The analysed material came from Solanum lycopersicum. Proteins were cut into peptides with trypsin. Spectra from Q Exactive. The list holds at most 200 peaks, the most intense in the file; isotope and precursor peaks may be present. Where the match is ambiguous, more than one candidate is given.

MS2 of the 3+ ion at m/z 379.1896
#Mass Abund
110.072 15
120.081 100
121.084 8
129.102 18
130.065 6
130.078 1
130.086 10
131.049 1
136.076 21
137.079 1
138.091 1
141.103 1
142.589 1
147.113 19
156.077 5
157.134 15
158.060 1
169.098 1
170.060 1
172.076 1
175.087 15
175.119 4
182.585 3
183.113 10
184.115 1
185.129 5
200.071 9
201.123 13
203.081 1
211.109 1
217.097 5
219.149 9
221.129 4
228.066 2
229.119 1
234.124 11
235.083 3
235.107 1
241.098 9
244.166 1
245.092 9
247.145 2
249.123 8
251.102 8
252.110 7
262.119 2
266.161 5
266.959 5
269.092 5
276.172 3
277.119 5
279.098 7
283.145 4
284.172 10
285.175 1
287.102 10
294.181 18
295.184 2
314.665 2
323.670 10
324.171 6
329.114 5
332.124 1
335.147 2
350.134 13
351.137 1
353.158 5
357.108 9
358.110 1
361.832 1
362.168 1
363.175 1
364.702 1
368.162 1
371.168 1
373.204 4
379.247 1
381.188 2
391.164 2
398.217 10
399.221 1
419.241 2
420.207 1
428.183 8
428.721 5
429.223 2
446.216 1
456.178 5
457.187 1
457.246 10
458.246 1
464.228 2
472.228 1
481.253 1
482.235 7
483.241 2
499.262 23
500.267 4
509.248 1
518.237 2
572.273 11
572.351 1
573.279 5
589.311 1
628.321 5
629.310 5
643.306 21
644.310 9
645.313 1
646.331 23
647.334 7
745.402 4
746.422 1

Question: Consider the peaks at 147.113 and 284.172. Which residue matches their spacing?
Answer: Taking the difference yields 137.059, in agreement with histidine (H), residue mass 137.059.

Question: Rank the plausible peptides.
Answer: NFEVFTNHK [99%]

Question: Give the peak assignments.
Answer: 147.11 is y(1); 284.17 is y(2); 142.59 is y(2)++; 398.22 is y(3); 499.26 is y(4); 646.33 is y(5); 323.67 is y(5)++; 745.40 is y(6); 373.20 is y(6)++; 262.12 is b(2); 391.16 is b(3); 129.10 is y(1)-H2O; 130.09 is y(1)-NH3; 266.16 is y(2)-H2O; 381.19 is y(3)-NH3; 481.25 is y(4)-H2O; 482.24 is y(4)-NH3; 628.32 is y(5)-H2O; 629.31 is y(5)-NH3; 314.67 is y(5)-H2O++; 428.72 is y(7)-H2O++; 245.09 is b(2)-NH3; 234.12 is a(2); 201.12 is internal EV-CO; 211.11 is internal EV-H2O; 219.15 is internal VF-CO; 221.13 is internal FT-CO; 229.12 is internal EV; 247.15 is internal VF; 249.12 is internal FT; 252.11 is internal NH; 277.12 is internal FE; 335.15 is internal TNH-H2O; 353.16 is internal TNH; 110.07 is imm. H; 120.08 is imm. F; 121.08 is imm. F M+1; 285.18 is y(2) M+1; 324.17 is y(5)++ M+1; 399.22 is y(3) M+1; 429.22 is y(7)-H2O++ M+1; 483.24 is y(4)-NH3 M+1; 500.27 is y(4) M+1; 647.33 is y(5) M+1

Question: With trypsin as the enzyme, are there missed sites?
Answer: There are none.

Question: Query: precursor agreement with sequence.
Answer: From the calculated m/z, 379.1892, an error of +1.0 ppm follows.

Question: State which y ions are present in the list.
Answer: y1, y2, y3, y4, y5 and y6.